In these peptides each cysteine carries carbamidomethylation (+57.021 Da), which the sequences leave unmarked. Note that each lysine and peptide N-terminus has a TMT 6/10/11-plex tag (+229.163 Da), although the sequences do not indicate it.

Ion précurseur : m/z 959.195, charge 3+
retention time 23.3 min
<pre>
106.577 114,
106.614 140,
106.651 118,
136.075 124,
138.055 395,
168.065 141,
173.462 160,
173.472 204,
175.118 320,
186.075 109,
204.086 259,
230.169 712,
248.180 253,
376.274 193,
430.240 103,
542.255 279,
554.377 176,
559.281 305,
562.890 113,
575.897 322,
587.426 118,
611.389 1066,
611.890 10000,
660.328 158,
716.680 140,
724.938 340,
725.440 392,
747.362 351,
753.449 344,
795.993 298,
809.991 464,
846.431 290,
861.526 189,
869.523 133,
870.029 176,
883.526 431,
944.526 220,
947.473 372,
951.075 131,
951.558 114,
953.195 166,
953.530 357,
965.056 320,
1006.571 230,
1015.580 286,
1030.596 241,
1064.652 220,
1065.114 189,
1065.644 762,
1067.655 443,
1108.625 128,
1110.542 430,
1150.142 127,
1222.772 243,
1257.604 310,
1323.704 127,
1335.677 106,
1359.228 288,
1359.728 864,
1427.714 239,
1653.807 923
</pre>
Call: KKYDPEGLFYTVSTPGTER
ID confidence: 99%
Modifications: only the fixed ones
Theoretical neutral mass: 2874.5736 Da
Share of listed intensity explained: 70%
Precursor neutral mass: 2874.563 Da
Assigned peaks: b4 2+ = 611.890, y15 = 1653.807, tag ion = 230.169, b8 2+ = 809.991, b9 2+ = 883.526, y10 = 1110.542, b6 2+ M+1 = 725.440, y9 = 947.473, prec-H2O 3+ M+1 = 953.530, y7 = 747.362, b7 2+ = 753.449, b6 2+ = 724.938, b10 2+ = 965.056, y1 = 175.118, y11 = 1257.604, y5 = 559.281, y8 = 846.431, b11 2+ = 1015.580, y5-NH3 = 542.255, b4 = 1222.772, y13 = 1427.714, b11-H2O 2+ = 1006.571, b12 2+ = 1065.114, b3 2+ = 554.377, prec-H2O 3+ = 953.195, y6 = 660.328, b13 2+ = 1108.625, b14-H2O 2+ = 1150.142, Imm-Y = 136.075, b1 = 587.426

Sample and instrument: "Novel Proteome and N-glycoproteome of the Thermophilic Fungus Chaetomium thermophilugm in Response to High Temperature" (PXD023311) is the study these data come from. Derived from Thermochaetoides thermophila. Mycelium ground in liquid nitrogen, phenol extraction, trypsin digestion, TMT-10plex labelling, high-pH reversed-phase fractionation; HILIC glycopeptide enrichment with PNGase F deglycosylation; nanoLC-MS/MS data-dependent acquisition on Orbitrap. The sample: strain: CGMCC 3.17990; material: mycelium; medium: CCM medium; time: 3 days growth; temperature: 30, 50 and 55 °C mixed in one TMT set; fraction: 14. The digest was prepared with trypsin. Acquisition: HCD on Q Exactive Plus.